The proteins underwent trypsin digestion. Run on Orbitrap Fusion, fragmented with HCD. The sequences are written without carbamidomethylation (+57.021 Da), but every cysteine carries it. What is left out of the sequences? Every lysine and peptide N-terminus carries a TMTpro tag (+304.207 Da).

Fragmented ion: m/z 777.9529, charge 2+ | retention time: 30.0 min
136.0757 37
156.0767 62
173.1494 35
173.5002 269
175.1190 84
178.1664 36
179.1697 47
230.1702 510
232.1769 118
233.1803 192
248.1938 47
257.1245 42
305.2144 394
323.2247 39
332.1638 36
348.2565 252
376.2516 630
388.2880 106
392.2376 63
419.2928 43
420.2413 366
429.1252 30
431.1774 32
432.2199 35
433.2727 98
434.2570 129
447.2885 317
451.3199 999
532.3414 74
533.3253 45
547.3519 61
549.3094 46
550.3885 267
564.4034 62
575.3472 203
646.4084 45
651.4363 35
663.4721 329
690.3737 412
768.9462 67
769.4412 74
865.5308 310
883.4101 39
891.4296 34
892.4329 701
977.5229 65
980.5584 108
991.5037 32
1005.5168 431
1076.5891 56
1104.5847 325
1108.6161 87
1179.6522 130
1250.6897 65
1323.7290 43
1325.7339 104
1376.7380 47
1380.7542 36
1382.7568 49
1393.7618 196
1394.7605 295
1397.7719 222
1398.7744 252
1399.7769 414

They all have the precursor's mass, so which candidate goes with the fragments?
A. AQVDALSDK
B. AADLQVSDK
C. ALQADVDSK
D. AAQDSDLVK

D

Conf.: 0.99
Annotated peaks: [(451.3199, "y1 +K"), (550.3885, "y2 +V"), (663.4721, "y3 +L"), (865.5308, "y5 +SD"), (433.2727, "y5(2+)"), (980.5584, "y6 +D"), (1108.6161, "y7 +Q"), (1179.6522, "y8 +A"), (376.2516, "b1 +A"), (447.2885, "b2 +A"), (575.3472, "b3 +Q"), (690.3737, "b4 +D"), (892.4329, "b6 +SD"), (1005.5168, "b7 +L"), (1104.5847, "b8 +V"), (348.2565, "a1"), (419.2928, "a2"), (547.3519, "a3"), (977.5229, "a7"), (1076.5891, "a8"), (768.9462, "p-H2O(2+)"), (769.4412, "p-NH3(2+)"), (431.1774, "internal DSDL"), (305.2144, "cleaved tag")]